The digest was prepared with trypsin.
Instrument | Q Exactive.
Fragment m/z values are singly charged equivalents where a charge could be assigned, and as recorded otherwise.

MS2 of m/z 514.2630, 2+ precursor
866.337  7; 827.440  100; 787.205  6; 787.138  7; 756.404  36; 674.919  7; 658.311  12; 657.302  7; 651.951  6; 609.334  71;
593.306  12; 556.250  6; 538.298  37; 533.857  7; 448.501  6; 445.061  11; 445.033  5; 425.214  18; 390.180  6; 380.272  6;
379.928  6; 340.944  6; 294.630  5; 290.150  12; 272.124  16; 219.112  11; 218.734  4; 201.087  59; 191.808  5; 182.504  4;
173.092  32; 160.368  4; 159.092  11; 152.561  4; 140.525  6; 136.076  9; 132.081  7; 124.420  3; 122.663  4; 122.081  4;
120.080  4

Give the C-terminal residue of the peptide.
The residue is arginine (R).

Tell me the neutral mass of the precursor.
Result 1026.511 Da; calc: (m/z − 1.00728) × 2.

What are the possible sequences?
AEAFALYSR
Reliability: 99%

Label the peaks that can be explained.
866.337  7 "n/a"; 827.440  100 "y7"; 787.205  6 "n/a"; 787.138  7 "n/a"; 756.404  36 "y6"; 674.919  7 "n/a"; 658.311  12 "n/a"; 657.302  7 "n/a"; 651.951  6 "n/a"; 609.334  71 "y5";
593.306  12 "n/a"; 556.250  6 "n/a"; 538.298  37 "y4"; 533.857  7 "n/a"; 448.501  6 "n/a"; 445.061  11 "n/a"; 445.033  5 "n/a"; 425.214  18 "y3"; 390.180  6 "n/a"; 380.272  6 "n/a";
379.928  6 "n/a"; 340.944  6 "n/a"; 294.630  5 "n/a"; 290.150  12 "int. AFA"; 272.124  16 "b3"; 219.112  11 "int. AF"; 218.734  4 "n/a"; 201.087  59 "b2"; 191.808  5 "n/a"; 182.504  4 "n/a";
173.092  32 "a2"; 160.368  4 "n/a"; 159.092  11 "n/a"; 152.561  4 "n/a"; 140.525  6 "n/a"; 136.076  9 "immonium Y"; 132.081  7 "n/a"; 124.420  3 "n/a"; 122.663  4 "n/a"; 122.081  4 "n/a";
120.080  4 "immonium F"